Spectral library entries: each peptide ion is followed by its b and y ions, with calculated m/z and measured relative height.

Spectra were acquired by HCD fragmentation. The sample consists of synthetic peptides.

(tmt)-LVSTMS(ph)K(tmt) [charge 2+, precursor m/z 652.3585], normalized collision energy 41
343.254(100) <b1>, 376.276(58) <y1>, 442.323(54) <b2>, 529.355(31) <b3>, 630.402(21) <b4>, 761.443(12) <b5>

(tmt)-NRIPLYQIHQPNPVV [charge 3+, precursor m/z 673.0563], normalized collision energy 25
217.155(2) <y2>, 314.207(59) <y3>, 428.250(2) <y4>, 525.303(28) <y5>, 557.832(4) <b7 2+>, 614.374(9) <b8 2+>, 653.362(6) <y6>, 654.359(4) <y11 2+>, 682.904(40) <b9 2+>, 746.933(100) <b10 2+>,
795.459(2) <b11 2+>, 852.481(91) <b12 2+>, 950.541(4) <b14 2+>

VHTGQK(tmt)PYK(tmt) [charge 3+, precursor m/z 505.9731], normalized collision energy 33
237.135(40) <b2>, 338.182(7) <b3>, 376.276(5) <y1>, 440.764(9) <b6 2+>, 497.328(9) <y4 2+>, 561.358(3) <y5 2+>, 589.869(32) <y6 2+>, 636.392(20) <y3>, 640.392(100) <y7 2+>

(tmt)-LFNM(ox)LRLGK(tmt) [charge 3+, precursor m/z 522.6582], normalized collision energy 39
343.254(33) <b1>, 408.287(33) <y5 2+>, 433.297(100) <y2>, 490.323(33) <b2>, 546.381(100) <y3>, 604.366(50) <b3>

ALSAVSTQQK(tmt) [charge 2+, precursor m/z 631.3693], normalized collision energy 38
185.128(21) <b2>, 272.160(14) <b3>, 343.198(11) <b4>, 376.276(54) <y1>, 442.266(5) <b5>, 504.334(39) <y2>, 632.393(30) <y3>, 733.441(35) <y4>, 820.473(100) <y5>, 919.541(22) <y6>,
990.578(5) <y7>, 1077.610(9) <y8>

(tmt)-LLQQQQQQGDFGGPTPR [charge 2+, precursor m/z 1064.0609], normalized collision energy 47
175.119(16) <y1>, 272.172(22) <y2>, 343.254(100) <b1>, 373.219(1) <y3>, 456.338(42) <b2>, 470.272(3) <y4>, 527.294(4) <y5>, 584.315(3) <y6>, 584.397(21) <b3>, 712.456(9) <b4>,
731.383(21) <y7>, 840.514(4) <b5>, 903.432(1) <y9>, 968.573(2) <b6>

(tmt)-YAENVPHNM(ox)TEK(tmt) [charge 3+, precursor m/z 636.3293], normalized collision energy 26
376.276(10) <y1>, 393.234(4) <b1>, 434.226(8) <y5 2+>, 464.271(3) <b2>, 502.755(5) <y6 2+>, 505.318(12) <y2>, 520.772(33) <b7 2+>, 551.282(100) <y7 2+>, 577.793(33) <b8 2+>, 593.313(15) <b3>,
600.816(4) <y8 2+>, 606.366(22) <y3>, 651.311(19) <b9 2+>, 657.837(5) <y9 2+>, 701.835(4) <b10 2+>, 707.356(39) <b4>, 753.401(13) <y4>, 766.356(4) <b11 2+>, 806.425(85) <b5>, 867.444(25) <y5>,
1004.503(6) <y6>, 1040.536(6) <b7>, 1101.556(6) <y7>

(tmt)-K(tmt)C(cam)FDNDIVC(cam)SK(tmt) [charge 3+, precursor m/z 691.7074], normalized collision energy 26
294.218(3) <b1 2+>, 312.173(5) <y3 2+>, 361.707(4) <y4 2+>, 374.233(2) <b2 2+>, 376.276(7) <y1>, 447.767(4) <b3 2+>, 463.308(13) <y2>, 505.281(58) <b4 2+>, 562.302(7) <b5 2+>, 619.816(100) <b6 2+>,
623.338(43) <y3>, 676.358(64) <b7 2+>, 722.407(38) <y4>, 725.892(57) <b8 2+>, 805.907(14) <b9 2+>, 835.491(29) <y5>, 849.423(5) <b10 2+>, 950.518(7) <y6>, 1009.554(2) <b4>, 1064.561(24) <y7>,
1179.588(2) <y8>, 1238.624(3) <b6>, 1326.656(1) <y9>, 1351.708(3) <b7>, 1450.776(2) <b8>

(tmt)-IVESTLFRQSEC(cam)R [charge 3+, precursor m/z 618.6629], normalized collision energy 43
175.119(58) <y1>, 335.150(100) <y2>, 343.254(61) <b1>, 418.196(3) <y6 2+>, 442.323(46) <b2>, 464.192(7) <y3>, 491.730(4) <y7 2+>, 548.272(4) <y8 2+>, 551.224(25) <y4>, 571.365(45) <b3>,
588.353(8) <b8 2+>, 598.796(2) <y9 2+>, 642.312(18) <y10 2+>, 652.382(2) <b9 2+>, 658.397(35) <b4>, 679.283(27) <y5>, 695.898(4) <b10 2+>, 706.833(5) <y11 2+>, 756.367(11) <y12 2+>, 759.445(31) <b5>,
840.435(4) <b12 2+>, 872.529(9) <b6>, 1019.597(3) <b7>